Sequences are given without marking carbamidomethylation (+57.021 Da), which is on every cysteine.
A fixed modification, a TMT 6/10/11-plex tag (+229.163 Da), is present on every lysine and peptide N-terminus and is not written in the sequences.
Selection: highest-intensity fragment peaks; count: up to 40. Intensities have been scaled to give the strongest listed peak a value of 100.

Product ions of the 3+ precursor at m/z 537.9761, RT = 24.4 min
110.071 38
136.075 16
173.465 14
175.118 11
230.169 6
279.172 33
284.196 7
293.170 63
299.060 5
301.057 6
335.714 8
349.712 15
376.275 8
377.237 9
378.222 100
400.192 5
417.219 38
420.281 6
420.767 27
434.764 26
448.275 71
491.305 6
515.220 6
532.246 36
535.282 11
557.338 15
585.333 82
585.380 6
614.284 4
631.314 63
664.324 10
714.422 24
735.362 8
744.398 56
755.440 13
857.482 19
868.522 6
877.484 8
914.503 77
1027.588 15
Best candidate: FAHLGLLVDQNR, probability 99%
Elemental formula: C70[13C]4H119N20[15N]O19 | Mass error: -1.9 ppm | Intensity explained: 81% | Cleavages seen: 10 of 11 | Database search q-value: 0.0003 | From protein: Glutamate--tRNA ligase, mitochondrial (CTHT_0026980, G0S6V2) | Location: 294-305 | Organism: Chaetomium thermophilum | Residues whose order the peaks leave open: Q10-N11
Fragment annotation: 378.222 b5++, 585.333 b3, 914.503 y8, 448.275 b2, 631.314 y5, 293.170 b3++, 744.398 y6, 110.071 imm. H, 417.219 y3, 532.246 y4, 434.764 b6++, 857.482 y7, 557.338 a3, 1027.588 y9, 349.712 b4++, 755.440 b5, 175.118 y1, 377.237 b1, 284.196 int LGL, 491.305 b7++, 515.220 y4-NH3, 230.169 intact tag, 868.522 b6, 420.281 a2, 400.192 y3-NH3, 614.284 y5-NH3
Probably co-isolated: ILEEYAESSSVR [z=3] - 535.282 y5, 585.380 b3, 664.324 y6, 714.422 b4, 735.362 y7, 877.484 b5

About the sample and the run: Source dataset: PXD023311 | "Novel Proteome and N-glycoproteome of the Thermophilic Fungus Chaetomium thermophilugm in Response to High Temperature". The origin of the sample is Thermochaetoides thermophila. Recorded for this sample: strain: CGMCC 3.17990; material: mycelium; medium: CCM medium; time: 3 days growth; temperature: 30, 50 and 55 °C mixed in one TMT set; fraction: 7. Proteins were digested with trypsin. Acquired on Q Exactive Plus with HCD.